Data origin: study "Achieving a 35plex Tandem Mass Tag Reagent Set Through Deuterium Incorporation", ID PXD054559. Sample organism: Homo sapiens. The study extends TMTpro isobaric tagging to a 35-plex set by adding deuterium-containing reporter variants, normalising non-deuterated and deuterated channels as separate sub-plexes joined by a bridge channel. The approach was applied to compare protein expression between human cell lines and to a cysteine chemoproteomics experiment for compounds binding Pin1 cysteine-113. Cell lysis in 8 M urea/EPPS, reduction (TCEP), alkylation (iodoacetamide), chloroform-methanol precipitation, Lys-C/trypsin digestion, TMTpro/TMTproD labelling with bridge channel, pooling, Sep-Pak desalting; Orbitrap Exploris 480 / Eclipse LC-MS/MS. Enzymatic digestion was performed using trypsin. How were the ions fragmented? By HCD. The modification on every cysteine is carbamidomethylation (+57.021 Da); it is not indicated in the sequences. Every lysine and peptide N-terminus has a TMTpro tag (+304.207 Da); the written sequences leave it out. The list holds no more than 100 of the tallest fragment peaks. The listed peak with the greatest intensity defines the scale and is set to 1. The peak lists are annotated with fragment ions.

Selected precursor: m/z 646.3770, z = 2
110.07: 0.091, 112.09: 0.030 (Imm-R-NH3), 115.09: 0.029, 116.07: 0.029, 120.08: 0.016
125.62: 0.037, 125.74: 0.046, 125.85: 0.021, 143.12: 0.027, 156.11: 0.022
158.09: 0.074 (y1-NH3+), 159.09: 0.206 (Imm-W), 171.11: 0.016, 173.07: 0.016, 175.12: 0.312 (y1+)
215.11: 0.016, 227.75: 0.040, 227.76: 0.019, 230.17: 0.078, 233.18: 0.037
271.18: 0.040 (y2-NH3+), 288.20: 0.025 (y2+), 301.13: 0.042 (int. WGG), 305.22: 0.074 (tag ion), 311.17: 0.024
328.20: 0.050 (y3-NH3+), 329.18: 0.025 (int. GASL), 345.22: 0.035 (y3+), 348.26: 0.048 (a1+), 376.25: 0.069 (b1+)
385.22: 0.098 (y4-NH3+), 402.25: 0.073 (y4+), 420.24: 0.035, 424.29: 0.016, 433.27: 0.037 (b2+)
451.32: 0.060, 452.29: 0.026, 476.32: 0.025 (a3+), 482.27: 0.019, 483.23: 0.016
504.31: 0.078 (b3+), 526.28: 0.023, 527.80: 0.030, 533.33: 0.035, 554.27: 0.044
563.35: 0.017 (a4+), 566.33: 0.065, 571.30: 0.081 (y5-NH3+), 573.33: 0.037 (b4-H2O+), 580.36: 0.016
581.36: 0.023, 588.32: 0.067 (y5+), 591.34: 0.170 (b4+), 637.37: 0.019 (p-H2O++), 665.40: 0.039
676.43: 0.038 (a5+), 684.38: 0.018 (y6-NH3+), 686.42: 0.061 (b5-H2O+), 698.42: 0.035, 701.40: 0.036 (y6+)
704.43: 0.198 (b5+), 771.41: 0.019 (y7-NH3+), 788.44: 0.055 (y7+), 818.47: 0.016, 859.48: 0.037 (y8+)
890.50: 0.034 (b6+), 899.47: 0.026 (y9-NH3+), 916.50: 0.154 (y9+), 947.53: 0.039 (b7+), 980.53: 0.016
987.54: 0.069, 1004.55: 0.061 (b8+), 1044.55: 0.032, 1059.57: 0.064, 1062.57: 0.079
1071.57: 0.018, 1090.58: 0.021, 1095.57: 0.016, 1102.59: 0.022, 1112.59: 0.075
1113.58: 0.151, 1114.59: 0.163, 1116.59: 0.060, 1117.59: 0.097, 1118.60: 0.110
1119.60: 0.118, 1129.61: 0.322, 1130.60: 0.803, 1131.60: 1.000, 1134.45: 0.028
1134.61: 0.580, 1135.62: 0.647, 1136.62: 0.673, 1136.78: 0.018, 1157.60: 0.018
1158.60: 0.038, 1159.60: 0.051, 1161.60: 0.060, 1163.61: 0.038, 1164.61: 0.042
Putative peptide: AGASLWGGLR
Match confidence: 99%
PTMs: only the fixed ones
Calculated monoisotopic mass: 1290.7369 Da
Error: +2.0 ppm
Intensity explained: 28%
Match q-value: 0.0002
Organism: Homo sapiens